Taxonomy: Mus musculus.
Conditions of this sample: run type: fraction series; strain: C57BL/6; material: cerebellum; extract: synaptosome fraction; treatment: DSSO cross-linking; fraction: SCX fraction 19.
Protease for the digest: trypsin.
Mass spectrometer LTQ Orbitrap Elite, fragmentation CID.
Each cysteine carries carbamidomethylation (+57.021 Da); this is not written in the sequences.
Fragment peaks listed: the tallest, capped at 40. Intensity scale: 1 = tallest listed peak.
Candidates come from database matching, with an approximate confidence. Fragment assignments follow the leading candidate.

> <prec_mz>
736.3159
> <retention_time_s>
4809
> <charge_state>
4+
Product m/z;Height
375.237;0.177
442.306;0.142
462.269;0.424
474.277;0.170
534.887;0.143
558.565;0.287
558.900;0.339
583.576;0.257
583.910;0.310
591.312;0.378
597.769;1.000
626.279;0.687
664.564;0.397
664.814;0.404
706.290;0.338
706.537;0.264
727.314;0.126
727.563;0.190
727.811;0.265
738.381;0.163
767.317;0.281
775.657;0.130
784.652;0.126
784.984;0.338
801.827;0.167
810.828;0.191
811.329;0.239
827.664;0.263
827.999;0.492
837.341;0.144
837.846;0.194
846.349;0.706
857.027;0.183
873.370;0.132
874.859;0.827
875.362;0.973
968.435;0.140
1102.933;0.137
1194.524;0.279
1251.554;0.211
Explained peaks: 375.24 [y3 +SLR]; 462.27 [y4 +S]; 591.31 [y5 +E]; 738.38 [y6 +F]; 968.44 [y8 +DD]; 1194.52 [y10 +PE]; 597.77 [y10^2]; 1251.55 [y11 +G]; 626.28 [y11^2]; 767.32 [b13^2]; 810.83 [b14^2 +S]; 846.35 [b15^2 +A]; 874.86 [b16^2 +G]; 583.58 [b16^3]; 1102.93 [b20^2]; 784.65 [b21^3 +F]; 827.66 [b22^3 +E]; 801.83 [b14-18^2]; 837.34 [b15-18^2]; 583.91 [b16^3 13C]; 784.98 [b21^3 13C]; 811.33 [b14^2 13C]; 828.00 [b22^3 13C]; 837.85 [b15-18^2 13C]; 875.36 [b16^2 13C]
Sequence: VAQHYHCSSGDYQSAGPEDDFESSLR
Reliability: strong, 90%
Modifications: only the fixed ones
Molecular formula: C123H176N36O47S
Precursor error: +4.6 ppm
Intensity explained: 72%
Protein: AP1AR (Ap1ar, E9PYF7)
Organism: Mus musculus
Measured neutral mass: 2941.234 Da
Order not fixed by the main ion series: V1-Q13, P17-E18, S24-R26